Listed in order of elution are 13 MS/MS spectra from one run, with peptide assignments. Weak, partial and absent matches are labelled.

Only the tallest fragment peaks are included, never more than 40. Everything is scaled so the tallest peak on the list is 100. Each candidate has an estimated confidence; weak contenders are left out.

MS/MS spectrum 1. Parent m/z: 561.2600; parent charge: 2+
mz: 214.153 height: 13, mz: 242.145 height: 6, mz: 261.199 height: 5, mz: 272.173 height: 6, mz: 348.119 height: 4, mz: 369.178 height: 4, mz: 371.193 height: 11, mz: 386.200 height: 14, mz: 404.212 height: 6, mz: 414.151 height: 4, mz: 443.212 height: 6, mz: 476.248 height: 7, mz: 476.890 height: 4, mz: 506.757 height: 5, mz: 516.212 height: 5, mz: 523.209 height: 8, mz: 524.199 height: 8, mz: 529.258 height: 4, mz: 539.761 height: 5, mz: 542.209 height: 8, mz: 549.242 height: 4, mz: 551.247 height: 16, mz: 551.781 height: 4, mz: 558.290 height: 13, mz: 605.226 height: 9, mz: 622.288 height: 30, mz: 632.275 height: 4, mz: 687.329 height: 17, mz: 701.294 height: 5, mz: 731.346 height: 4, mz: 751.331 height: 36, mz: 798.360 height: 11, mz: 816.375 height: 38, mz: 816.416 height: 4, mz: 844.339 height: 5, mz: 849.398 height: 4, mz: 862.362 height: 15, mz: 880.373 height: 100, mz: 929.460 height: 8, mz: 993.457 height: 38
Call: unassigned
Measured neutral mass: 1120.505 Da

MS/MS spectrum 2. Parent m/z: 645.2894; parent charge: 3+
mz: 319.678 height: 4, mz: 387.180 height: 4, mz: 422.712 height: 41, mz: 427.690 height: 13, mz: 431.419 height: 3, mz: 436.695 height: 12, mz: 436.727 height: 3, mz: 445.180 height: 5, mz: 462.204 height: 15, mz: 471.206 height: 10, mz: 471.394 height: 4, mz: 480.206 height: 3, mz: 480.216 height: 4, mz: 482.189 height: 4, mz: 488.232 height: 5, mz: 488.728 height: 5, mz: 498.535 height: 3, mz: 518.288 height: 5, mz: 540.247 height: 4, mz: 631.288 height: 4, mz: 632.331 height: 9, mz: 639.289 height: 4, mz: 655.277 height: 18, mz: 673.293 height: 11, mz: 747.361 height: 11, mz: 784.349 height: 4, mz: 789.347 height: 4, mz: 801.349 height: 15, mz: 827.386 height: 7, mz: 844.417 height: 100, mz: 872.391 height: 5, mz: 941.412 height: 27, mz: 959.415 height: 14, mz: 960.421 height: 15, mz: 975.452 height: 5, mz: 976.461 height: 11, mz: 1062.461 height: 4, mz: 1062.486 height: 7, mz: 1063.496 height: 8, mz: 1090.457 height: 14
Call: (cam)-ERNTDQASMPDNTAAQK, tentative; alternatively E(cam)RNTDQASMPDNTAAQK, speculative
The fragments leave the site open.
Measured neutral mass: 1932.846 Da
Fragment annotation (first sequence):
- y_5, 518.288
- y_6 +N, 632.331
- y_7 +D, 747.361
- y_8 +P, 844.417
- y_8(2+), 422.712
- y_9 +M, 975.452
- y_9(2+), 488.232
- y_10 +S, 1062.486
- y_12(2+) +QA, 631.288
- b_5, 673.293
- b_6 +Q, 801.349
- b_7 +A, 872.391
- b_7(2+), 436.695
- b_8 +S, 959.415
- b_8(2+), 480.216
- b_9 +M, 1090.457
- y_8-17, 827.386
- b_4-18, 540.247
- b_5-18, 655.277
- b_7-18(2+), 427.690
- b_8-18, 941.412
- b_8-18(2+), 471.206
- a_9, 1062.461
- p-18(3+), 639.289
- b_8+i, 960.421
- y_10+i, 1063.496

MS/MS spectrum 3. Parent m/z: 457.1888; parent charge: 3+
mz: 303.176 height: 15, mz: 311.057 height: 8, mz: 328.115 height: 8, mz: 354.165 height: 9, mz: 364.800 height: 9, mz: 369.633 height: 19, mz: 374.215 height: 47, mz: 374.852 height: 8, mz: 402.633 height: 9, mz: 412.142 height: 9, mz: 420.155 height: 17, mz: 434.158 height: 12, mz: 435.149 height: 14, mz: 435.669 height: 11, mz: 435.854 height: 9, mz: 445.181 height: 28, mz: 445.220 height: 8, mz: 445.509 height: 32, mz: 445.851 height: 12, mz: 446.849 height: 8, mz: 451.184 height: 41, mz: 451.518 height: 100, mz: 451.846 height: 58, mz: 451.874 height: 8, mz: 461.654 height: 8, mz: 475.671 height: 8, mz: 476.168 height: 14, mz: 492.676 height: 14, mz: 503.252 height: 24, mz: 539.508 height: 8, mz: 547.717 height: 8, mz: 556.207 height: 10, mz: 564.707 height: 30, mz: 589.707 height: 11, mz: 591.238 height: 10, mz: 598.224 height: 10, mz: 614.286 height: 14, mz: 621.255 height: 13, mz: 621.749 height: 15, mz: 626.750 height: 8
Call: QLEEAEEEAQR with a calcium ion in place of two protons (+37.947 Da); the site is not settled, good
Measured neutral mass: 1368.545 Da
Fragment annotation:
- y_2 +QR, 303.176
- y_3 +A, 374.215
- y_4 +E, 503.252
- y_7(2+) +AEE(ca), 435.669
- y_9(2+) +EE, 564.707
- y_10(2+) +L, 621.255
- y_9-17(2+), 556.207
- b_3-17, 354.165
- p-18(3+), 451.184
- p-17(3+), 451.518

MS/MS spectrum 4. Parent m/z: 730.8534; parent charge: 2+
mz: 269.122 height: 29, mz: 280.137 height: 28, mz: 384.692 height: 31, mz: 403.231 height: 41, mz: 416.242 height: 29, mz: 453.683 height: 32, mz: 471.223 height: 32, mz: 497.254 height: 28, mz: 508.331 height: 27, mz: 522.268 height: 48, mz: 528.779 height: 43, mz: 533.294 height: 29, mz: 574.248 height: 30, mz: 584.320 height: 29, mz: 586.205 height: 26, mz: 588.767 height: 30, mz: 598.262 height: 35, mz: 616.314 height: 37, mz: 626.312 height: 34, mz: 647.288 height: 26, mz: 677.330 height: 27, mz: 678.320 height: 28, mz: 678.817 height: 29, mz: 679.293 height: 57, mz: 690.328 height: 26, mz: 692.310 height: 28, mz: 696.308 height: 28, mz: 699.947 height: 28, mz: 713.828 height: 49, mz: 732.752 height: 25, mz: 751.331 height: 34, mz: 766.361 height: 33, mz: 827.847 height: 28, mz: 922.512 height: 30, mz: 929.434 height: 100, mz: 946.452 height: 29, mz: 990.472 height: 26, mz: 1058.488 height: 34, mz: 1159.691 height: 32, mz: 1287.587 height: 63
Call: (cam)-RAGELTEDEVER, speculative; alternatively RAGE(cam)LTEDEVER, speculative
The fragments leave the site open.
Measured neutral mass: 1459.692 Da
Fragment annotation (first sequence):
- y_3 +VER, 403.231
- y_5 +DE, 647.288
- y_8 +LTE, 990.472
- y_10(2+) +GE, 588.767
- b_4, 471.223
- b_5 +L, 584.320
- b_8 +TED, 929.434
- b_9 +E, 1058.488

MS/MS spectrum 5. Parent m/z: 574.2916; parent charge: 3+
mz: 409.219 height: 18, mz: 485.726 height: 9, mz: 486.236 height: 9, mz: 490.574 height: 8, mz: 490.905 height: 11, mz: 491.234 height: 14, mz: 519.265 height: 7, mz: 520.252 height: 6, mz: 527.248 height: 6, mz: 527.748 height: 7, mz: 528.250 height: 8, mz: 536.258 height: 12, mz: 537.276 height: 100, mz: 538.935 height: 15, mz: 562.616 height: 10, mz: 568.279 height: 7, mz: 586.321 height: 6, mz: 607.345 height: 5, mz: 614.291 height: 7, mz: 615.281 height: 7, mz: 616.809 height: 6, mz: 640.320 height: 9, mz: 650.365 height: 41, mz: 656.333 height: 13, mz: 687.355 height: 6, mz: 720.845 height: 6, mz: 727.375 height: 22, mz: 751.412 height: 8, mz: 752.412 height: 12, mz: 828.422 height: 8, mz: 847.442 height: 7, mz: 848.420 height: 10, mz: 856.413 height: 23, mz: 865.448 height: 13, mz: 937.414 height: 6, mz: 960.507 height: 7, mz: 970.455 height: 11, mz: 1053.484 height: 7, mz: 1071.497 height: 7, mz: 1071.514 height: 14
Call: LQREEAENTLQSFR, firm
PTMs: none | Calculated mass: 1719.8540 Da | Bond coverage: 7 of 13 | Measured neutral mass: 1719.853 Da
Fragment annotation:
- y_3 +SFR, 409.219
- y_4 +Q, 537.276
- y_5 +L, 650.365
- y_6 +T, 751.412
- y_7 +N, 865.448
- b_5, 656.333
- b_6 +A, 727.375
- b_7 +E, 856.413
- b_8 +N, 970.455
- b_8(2+), 485.726
- b_9 +T, 1071.514
- b_9(2+), 536.258
- y_4-18, 519.265
- y_4-17, 520.252
- y_7-18, 847.442
- y_7-17, 848.420
- b_9-18, 1053.484
- b_9-18(2+), 527.248
- b_9-17(2+), 527.748
- a_7, 828.422
- p-18(3+), 568.279
- b_9-17(2+)+i, 528.250

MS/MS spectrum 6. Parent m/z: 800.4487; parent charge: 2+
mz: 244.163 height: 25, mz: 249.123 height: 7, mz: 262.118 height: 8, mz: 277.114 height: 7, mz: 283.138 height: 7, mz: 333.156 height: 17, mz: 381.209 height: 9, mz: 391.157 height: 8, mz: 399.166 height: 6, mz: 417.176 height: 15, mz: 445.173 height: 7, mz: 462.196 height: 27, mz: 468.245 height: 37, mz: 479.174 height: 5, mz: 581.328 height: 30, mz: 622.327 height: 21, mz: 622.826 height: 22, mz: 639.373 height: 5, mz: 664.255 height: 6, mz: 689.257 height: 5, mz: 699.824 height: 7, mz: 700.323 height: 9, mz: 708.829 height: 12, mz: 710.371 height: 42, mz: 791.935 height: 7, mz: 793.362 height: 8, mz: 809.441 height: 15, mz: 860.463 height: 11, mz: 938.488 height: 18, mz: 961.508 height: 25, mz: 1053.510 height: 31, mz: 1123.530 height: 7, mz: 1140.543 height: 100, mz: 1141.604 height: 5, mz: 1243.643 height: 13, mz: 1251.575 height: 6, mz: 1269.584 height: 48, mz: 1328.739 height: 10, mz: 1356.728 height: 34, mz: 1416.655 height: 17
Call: unassigned
Measured neutral mass: 1598.883 Da

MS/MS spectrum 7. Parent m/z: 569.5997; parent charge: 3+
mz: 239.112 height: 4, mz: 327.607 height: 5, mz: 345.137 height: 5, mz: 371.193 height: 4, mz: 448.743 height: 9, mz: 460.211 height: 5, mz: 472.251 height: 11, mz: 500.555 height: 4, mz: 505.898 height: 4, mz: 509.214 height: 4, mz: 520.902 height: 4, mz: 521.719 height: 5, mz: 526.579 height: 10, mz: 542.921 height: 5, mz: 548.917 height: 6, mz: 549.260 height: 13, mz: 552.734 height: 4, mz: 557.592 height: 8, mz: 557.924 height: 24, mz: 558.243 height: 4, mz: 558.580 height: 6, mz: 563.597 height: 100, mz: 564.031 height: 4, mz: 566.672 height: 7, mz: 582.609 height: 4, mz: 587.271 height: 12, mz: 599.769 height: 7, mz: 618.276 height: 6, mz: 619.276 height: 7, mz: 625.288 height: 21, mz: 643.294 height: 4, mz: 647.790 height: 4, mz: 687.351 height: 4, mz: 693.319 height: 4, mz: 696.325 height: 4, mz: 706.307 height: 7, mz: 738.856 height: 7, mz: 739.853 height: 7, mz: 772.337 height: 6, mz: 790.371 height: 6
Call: ETNLDSLPLVDTHSK plus a calcium ion in place of two protons (+37.947 Da), site not determined, tentative
Measured neutral mass: 1705.777 Da
Fragment annotation:
- y_4, 472.251
- y_5 +D, 587.271
- y_8(2+) +PLV, 448.743
- y_11(2+) +D(ca)SL, 625.288
- y_13(2+) +NL, 738.856
- b_3 +ETN, 345.137
- b_14-17(2+), 772.337
- p-18(3+), 563.597
- int(TH), 239.112

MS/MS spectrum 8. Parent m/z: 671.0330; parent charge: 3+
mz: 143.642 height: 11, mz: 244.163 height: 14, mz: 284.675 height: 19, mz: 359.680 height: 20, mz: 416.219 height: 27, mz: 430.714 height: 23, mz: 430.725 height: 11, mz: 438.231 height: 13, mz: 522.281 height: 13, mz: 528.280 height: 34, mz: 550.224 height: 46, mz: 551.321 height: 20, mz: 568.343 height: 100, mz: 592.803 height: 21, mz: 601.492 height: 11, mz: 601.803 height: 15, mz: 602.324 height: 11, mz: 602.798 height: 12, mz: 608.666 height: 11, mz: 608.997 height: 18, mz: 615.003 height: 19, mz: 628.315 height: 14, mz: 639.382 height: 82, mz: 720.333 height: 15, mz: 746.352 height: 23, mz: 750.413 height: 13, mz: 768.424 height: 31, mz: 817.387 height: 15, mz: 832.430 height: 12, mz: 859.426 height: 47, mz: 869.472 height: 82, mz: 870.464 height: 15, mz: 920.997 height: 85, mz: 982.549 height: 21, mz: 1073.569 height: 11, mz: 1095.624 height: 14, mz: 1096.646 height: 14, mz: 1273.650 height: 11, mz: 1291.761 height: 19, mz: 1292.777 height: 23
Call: VAPEEH(cam)PVLLTEAPLNPK, speculative; alternatively (cam)-VAPEEHPVLLTEAPLNPK, speculative; alternatively VAPE(cam)EHPVLLTEAPLNPK, speculative; alternatively VAPEE(cam)HPVLLTEAPLNPK, speculative
The fragments leave the site open.
Measured neutral mass: 2010.077 Da
Fragment annotation (first sequence):
- y_2 +PK, 244.163
- y_5 +PLN, 568.343
- y_5(2+), 284.675
- y_6 +A, 639.382
- y_7 +E, 768.424
- y_8 +T, 869.472
- y_9 +L, 982.549
- y_10 +L, 1095.624
- y_12 +PV, 1291.761
- y_16(2+), 920.997
- b_6, 720.333
- b_7 +P, 817.387
- y_5-17, 551.321
- y_7-18, 750.413
- int(PEEH(cam)), 550.224

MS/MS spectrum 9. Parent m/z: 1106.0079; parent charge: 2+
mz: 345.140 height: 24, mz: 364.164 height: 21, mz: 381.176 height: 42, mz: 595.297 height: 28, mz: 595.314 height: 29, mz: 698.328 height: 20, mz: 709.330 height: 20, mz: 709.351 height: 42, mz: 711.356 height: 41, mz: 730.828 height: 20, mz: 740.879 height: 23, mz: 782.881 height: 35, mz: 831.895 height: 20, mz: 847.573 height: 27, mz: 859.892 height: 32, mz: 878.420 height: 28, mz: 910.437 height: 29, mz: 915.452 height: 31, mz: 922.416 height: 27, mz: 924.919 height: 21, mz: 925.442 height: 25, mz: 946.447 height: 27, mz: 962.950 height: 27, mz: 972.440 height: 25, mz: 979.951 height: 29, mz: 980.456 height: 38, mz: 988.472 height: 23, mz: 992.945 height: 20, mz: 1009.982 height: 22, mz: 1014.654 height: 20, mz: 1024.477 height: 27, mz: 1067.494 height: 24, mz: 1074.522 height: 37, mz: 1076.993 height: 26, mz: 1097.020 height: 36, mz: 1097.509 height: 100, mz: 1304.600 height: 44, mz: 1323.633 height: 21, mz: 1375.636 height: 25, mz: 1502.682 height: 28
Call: LQEEM(ox)LQREEAENTLQSF, tentative
Measured neutral mass: 2210.001 Da
Fragment annotation:
- y_3 +QSF, 381.176
- y_5 +TL, 595.314
- y_6 +N, 709.351
- y_11, 1323.633
- y_13(2+) +LQ, 782.881
- b_12, 1502.682
- b_16(2+), 979.951
- p-18(2+), 1097.020
- p-17(2+), 1097.509
- int(ENT), 345.140
- b_16(2+)+i, 980.456

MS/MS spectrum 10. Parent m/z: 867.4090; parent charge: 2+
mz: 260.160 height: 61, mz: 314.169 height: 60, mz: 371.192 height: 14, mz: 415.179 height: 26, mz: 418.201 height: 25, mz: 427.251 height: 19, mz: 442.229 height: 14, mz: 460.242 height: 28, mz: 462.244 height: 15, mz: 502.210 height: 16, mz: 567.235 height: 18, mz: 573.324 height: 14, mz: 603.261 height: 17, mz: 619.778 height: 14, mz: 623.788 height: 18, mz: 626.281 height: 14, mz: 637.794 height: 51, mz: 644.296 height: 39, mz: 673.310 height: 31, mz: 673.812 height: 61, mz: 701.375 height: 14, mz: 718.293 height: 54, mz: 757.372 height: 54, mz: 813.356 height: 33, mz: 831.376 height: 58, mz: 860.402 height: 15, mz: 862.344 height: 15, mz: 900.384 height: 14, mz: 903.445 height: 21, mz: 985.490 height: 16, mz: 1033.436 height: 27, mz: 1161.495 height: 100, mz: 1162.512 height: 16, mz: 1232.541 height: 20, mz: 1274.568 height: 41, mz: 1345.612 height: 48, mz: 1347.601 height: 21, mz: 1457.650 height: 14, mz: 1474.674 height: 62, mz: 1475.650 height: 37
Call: LEGDSTDLSDQIAELQ, firm
PTMs: none | Calculated mass: 1732.8003 Da | Bond coverage: 10 of 15 | Measured neutral mass: 1732.803 Da
Fragment annotation:
- y_2 +LQ, 260.160
- y_4 +AE, 460.242
- y_5 +I, 573.324
- y_6 +Q, 701.375
- y_8 +SD, 903.445
- b_4, 415.179
- b_5 +S, 502.210
- b_6 +T, 603.261
- b_7 +D, 718.293
- b_8 +L, 831.376
- b_10 +SD, 1033.436
- b_11 +Q, 1161.495
- b_12 +I, 1274.568
- b_13 +A, 1345.612
- b_14 +E, 1474.674
- y_3-18, 371.192
- y_4-18, 442.229
- b_8-18, 813.356
- b_9-18, 900.384
- b_14-17, 1457.650
- int(IAE), 314.169

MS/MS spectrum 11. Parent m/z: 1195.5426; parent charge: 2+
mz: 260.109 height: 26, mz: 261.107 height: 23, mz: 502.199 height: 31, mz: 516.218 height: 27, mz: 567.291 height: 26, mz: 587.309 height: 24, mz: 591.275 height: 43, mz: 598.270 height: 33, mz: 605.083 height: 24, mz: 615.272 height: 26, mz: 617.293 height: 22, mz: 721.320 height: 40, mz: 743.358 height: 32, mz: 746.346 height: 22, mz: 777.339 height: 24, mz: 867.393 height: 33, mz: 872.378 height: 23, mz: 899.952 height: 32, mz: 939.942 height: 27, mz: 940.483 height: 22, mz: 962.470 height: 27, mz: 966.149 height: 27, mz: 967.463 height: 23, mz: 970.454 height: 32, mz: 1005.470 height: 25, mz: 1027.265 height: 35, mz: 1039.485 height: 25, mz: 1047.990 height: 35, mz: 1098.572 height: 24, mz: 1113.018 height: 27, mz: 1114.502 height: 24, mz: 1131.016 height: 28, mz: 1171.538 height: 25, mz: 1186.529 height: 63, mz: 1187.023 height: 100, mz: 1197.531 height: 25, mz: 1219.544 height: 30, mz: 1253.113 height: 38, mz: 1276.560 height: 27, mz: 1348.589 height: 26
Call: MQQNIQELEEQLEE(cam)EESAR, speculative; alternatively MQQNIQE(cam)LEEQLEEEESAR, speculative
The fragments leave the site open.
Measured neutral mass: 2389.071 Da
Fragment annotation (first sequence):
- y_5, 591.275
- y_6 +E(cam), 777.339
- y_10, 1276.560
- b_2 +MQ, 260.109
- b_4 +QN, 502.199
- b_6 +IQ, 743.358
- b_7 +E, 872.378
- b_9 +LE, 1114.502
- b_5-17, 598.270
- b_8-18, 967.463
- p-18(2+), 1186.529
- p-17(2+), 1187.023

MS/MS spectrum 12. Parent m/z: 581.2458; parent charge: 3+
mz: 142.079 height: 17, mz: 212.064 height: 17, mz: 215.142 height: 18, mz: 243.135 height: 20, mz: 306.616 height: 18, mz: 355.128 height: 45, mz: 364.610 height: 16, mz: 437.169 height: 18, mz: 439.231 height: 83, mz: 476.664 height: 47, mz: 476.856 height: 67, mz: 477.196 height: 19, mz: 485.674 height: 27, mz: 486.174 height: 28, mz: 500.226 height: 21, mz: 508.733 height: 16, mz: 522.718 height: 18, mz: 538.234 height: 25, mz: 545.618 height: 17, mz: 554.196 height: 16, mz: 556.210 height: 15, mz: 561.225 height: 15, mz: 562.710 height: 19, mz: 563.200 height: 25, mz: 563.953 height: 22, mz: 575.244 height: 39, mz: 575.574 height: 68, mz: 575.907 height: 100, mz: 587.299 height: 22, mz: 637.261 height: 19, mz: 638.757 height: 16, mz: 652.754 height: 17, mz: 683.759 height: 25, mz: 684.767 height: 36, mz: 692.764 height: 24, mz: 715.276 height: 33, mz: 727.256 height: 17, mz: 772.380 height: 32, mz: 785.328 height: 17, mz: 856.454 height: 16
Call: none found
Measured neutral mass: 1740.716 Da

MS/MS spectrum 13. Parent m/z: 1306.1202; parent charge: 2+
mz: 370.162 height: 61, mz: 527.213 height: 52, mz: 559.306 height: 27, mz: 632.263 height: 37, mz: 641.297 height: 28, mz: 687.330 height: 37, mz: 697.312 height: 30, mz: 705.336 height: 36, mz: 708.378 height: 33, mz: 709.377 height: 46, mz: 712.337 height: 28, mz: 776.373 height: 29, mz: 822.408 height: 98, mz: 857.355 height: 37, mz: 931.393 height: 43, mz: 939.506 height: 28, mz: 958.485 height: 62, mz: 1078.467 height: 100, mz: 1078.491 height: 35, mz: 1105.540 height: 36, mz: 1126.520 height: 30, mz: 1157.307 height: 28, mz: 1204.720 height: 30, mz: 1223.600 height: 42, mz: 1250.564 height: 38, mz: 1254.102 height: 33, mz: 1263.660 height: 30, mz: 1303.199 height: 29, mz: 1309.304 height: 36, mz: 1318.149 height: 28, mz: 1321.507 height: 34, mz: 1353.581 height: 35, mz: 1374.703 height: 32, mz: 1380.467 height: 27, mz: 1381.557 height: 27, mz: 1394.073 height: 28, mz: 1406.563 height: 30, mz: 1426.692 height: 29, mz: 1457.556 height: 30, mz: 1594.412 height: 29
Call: TLSSSTQASLEIDSLFEGIDFYTS, good
PTMs: none | Calculated mass: 2610.2225 Da | Bond coverage: 7 of 23 | Measured neutral mass: 2610.226 Da
Fragment annotation:
- y_3 +YTS, 370.162
- y_5 +DF, 632.263
- y_8 +EGI, 931.393
- y_9 +F, 1078.467
- b_7, 705.336
- b_8 +A, 776.373
- b_11 +SLE, 1105.540
- b_7-18, 687.330
- b_10-18, 958.485
- int(DFYT), 527.213

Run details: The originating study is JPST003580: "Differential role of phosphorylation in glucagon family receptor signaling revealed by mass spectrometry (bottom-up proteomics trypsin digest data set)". Origin (species): Homo sapiens. FreeStyle 293-F lysates; anti-FLAG (or streptavidin) enrichment on AssayMap Bravo; reduction, alkylation, trypsin/Lys-C digest; nanoElute C18 80 min gradient on timsTOF Pro, DDA-PASEF and DIA-PASEF; Mascot search and Skyline quantification. Sample conditions: strain: FreeStyle 293-F; material: cells; treatment: glucagon (1-29); dose: 1 µM; time: 10 min. Peptides were generated by digestion with trypsin.